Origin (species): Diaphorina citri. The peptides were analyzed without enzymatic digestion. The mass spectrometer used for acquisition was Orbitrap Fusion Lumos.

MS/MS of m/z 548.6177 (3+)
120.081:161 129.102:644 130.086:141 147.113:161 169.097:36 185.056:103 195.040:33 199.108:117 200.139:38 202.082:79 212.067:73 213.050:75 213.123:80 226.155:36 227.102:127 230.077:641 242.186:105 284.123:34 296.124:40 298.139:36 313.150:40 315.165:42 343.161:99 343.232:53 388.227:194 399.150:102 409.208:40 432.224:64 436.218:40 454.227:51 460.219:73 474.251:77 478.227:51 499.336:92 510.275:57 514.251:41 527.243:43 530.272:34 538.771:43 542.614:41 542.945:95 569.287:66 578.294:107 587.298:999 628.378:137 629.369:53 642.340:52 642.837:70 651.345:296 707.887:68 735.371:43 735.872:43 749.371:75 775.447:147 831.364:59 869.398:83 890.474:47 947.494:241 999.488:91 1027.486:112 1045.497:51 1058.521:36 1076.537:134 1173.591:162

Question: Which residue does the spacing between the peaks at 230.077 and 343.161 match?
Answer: That is a gap of 113.084, so it matches leucine or isoleucine (L/I) (residue mass 113.084).

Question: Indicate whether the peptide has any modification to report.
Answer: Negative.

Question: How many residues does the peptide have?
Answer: 14 residues long.

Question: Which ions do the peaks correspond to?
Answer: y1 147.113, y3 343.232, y4 499.336, y5 628.378, y6 775.447, y6 2+ 388.227, y7 890.474, y8 947.494, y8 2+ 474.251, y9 1076.537, y9 2+ 538.771, y10 1173.591, y10 2+ 587.298, y11 2+ 651.345, y12 2+ 707.887, y13 3+ 510.275, b2 230.077, b3 343.161, b8 869.398, b13 2+ 749.371, y1-H2O 129.102, y1-NH3 130.086, y9-H2O 1058.521, y10-H2O 2+ 578.294, y11-H2O 2+ 642.340, y11-NH3 2+ 642.837, b2-H2O 212.067, b2-NH3 213.050, b4-NH3 454.227, a2 202.082, a3 315.165, prec-H2O 3+ 542.614, prec-NH3 3+ 542.945, int. PE-CO 199.108, int. KP 226.155, int. PE 227.102, int. LK 242.186, int. PEG 284.123, int. PEGD 399.150, int. FERP 530.272, imm. F 120.081

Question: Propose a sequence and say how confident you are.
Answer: {"DNLKPEGDFERPVK": "firm"}